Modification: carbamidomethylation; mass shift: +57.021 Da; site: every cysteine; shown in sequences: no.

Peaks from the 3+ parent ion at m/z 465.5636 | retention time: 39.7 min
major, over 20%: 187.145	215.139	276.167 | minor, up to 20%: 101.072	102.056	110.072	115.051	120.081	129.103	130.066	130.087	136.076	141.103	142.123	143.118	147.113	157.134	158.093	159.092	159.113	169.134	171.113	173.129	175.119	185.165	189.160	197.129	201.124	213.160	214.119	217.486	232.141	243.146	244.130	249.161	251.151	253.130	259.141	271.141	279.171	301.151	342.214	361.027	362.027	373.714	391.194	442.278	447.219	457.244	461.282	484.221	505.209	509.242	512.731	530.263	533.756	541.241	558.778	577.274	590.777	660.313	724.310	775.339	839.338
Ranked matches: {"TLVK[GG]DM[Oxidation]WDTR": "99%"}
Modified residues: a diglycine remnant of ubiquitin on K4 and oxidation on M6
Explained intensity: 60%
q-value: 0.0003
Protein: DNA replication complex GINS protein PSF2 (GINS2, Q9Y248)
Position in protein: 115-124
Taxon: Homo sapiens
Order not fixed by the main ion series: T1-L2
Fragment assignments: 158.093 y1-NH3 | 159.092 immonium W | 175.119 y1 | 185.165 internal LV-CO | 187.145 a2 | 197.129 b2-H2O | 213.160 internal LV | 215.139 b2 | 259.141 y2-NH3 | 276.167 y2 | 342.214 internal VK[GG] | 391.194 y3 | 457.244 internal VK[GG]D | 505.209 internal K[GG]DM[Oxidation] | 509.242 y7-CH4SO++ | 541.241 y7++ | 558.778 y8-CH4SO++ | 577.274 y4 | 590.777 y8++ | 660.313 y5-CH4SO | 724.310 y5 | 775.339 y6-CH4SO | 839.338 y6

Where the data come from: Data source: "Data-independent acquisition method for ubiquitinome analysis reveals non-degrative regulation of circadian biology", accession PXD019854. The material is from Homo sapiens. Lysis in SDC buffer, reduction/alkylation, trypsin/LysC digestion; basic reversed-phase fractionation into 96 fractions concatenated into pools; K-ε-GG antibody diGly enrichment; nanoLC (50 cm C18) on Q Exactive HF-X, DDA Top12 HCD for library. Experimental condition: strain: U2OS; material: cells; treatment: MG132 (proteasome inhibitor); dose: 10 µM; time: 4 h; medium: DMEM with 10% fetal bovine serum; extract: diGly (K-ε-GG) antibody enrichment; fraction: pool P2. Enzymatic digestion was performed using trypsin. Tandem mass spectra were obtained by HCD.